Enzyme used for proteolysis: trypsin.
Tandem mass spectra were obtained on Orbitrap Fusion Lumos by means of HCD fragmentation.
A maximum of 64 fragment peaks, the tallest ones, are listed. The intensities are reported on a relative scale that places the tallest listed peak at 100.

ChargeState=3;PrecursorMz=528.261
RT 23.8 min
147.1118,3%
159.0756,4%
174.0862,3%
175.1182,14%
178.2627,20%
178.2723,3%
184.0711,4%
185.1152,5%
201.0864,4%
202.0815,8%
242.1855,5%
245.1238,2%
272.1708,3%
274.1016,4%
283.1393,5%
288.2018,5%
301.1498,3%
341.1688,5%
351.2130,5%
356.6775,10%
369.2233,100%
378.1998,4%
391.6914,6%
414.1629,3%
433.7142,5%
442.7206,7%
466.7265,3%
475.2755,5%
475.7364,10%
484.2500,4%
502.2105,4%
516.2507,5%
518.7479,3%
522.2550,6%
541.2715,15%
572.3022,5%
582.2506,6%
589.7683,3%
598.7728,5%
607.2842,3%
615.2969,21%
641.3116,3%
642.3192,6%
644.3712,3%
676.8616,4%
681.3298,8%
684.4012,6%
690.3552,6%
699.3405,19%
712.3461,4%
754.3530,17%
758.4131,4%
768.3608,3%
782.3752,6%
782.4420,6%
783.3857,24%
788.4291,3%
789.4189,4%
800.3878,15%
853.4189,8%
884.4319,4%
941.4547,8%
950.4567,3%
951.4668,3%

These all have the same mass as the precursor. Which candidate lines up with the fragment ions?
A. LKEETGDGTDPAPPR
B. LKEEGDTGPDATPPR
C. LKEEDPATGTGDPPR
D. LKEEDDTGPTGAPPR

C = LKEEDPATGTGDPPR. In terms of matched b and y ions, the counts are 5 for A, 5 for B, 17 for C and 6 for D.

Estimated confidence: confident
Peak annotations:
159.0756: TG internal
175.1182: y1
185.1152: y3(2+)
242.1855: b2
272.1708: y2
274.1016: TGD internal
341.1688: y7-H2O(2+)
351.2130: y3-H2O
356.6775: b6(2+)
369.2233: y3
391.6914: y8-H2O(2+)
433.7142: b8-H2O(2+)
442.7206: b8(2+)
475.7364: y10-H2O(2+)
484.2500: y4
502.2105: KEED internal
522.2550: parent-H2O(3+)
541.2715: y5
598.7728: b12-H2O(2+)
615.2969: b5
642.3192: y6
681.3298: y7-H2O
699.3405: y7
712.3461: b6
782.3752: y8-H2O
783.3857: b7
800.3878: y8
853.4189: y9-H2O
884.4319: b8
941.4547: b9